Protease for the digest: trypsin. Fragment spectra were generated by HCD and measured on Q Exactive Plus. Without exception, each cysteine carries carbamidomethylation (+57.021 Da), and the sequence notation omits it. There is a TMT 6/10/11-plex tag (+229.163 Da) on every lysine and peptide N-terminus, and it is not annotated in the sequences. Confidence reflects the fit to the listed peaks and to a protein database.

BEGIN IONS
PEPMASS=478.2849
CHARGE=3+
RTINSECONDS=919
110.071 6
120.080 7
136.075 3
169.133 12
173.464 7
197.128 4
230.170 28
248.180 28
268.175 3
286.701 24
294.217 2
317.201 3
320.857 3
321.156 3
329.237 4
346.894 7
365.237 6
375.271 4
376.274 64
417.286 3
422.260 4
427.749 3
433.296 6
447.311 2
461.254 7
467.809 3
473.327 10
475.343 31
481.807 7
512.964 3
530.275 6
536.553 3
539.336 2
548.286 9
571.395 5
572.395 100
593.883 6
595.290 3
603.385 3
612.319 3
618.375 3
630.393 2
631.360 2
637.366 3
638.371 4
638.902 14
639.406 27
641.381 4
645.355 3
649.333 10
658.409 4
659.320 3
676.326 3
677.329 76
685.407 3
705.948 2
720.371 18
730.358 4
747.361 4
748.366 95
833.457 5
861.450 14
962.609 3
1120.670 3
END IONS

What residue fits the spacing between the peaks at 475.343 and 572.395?
Delta = 97.052; match: proline (P) (residue mass 97.053).

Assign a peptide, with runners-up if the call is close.
* SGSSQ[Deamidated]ALPVK [0.99]

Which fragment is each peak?
internal-PV-CO: 169.13
internal-PV: 197.13
whole tag: 230.17
y3^2: 286.70
b1: 317.20
y1: 376.27
b3: 461.25
y2: 475.34
b4-H2O: 530.28
b4: 548.29
y3: 572.40
a5: 649.33
b5-H2O: 659.32
b5: 677.33
a6: 720.37
b6-H2O: 730.36
b6: 748.37
a7: 833.46
b7: 861.45

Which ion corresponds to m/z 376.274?
You are looking at y1 at m/z 376.274, which corresponds to the last residue (K), charge 1+.

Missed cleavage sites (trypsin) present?
None present.

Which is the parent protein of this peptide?
SH3b domain-containing protein (CTHT_0004310, G0RZV2, Chaetomium thermophilum), residues 253 to 262.

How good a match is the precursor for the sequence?
Calculation gives m/z 478.2852, hence an error of -0.7 ppm.